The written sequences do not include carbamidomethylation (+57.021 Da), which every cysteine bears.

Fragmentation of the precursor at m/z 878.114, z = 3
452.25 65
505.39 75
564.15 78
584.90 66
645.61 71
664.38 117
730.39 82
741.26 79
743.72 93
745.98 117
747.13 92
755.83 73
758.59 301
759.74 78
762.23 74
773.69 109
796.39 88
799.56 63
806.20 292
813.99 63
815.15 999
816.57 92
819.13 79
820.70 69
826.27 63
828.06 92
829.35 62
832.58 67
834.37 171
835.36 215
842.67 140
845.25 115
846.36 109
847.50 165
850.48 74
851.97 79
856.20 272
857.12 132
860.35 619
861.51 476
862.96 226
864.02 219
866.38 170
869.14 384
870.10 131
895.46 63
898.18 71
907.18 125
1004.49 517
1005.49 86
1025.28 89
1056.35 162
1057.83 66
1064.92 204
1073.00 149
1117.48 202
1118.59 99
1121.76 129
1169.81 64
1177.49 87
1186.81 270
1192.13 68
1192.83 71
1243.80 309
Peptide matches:
#1 FIDEPFAAILPEFTGNGPNLDNLK [high, 90%]
Molecular formula: C122H182N28O37
Backbone bonds with an ion: 7 of 23
Protein: D-arabinose dehydrogenase [NAD(P)+] heavy chain (ARA1, P38115)
Organism: Saccharomyces cerevisiae
Precursor neutral mass: 2631.320 Da
Order not shown by the fragments: F1-E4, P5-A7, A8-I9, P11-F13, T14-L20, D21-L23
Peak identities:
- 815.15: y(15)(2+)
- 1004.49: b(9)
- 1243.80: b(23)(2+)
- 758.59: y(14)(2+)
- 1186.81: y(22)(2+) or b(22)(2+)
- 1064.92: y(20)(2+)
- 1117.48: b(10)
- 1073.00: b(20)(2+)
- 907.18: y(17)(2+)
- 745.98: b(13)(2+)
- 1118.59: b(10) isotope
- 796.39: b(14)(2+) or y(7)-NH3
- 1005.49: b(9) isotope

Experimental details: Source organism: Saccharomyces cerevisiae. Conditions of this sample: run type: fraction series; material: daughter cells; time: one synchronized cell cycle from virgin G1 cells; fraction: 2. Digestion: trypsin. Measurements were performed with LTQ Orbitrap as the instrument. Fragment tolerance: 0.5 m/z.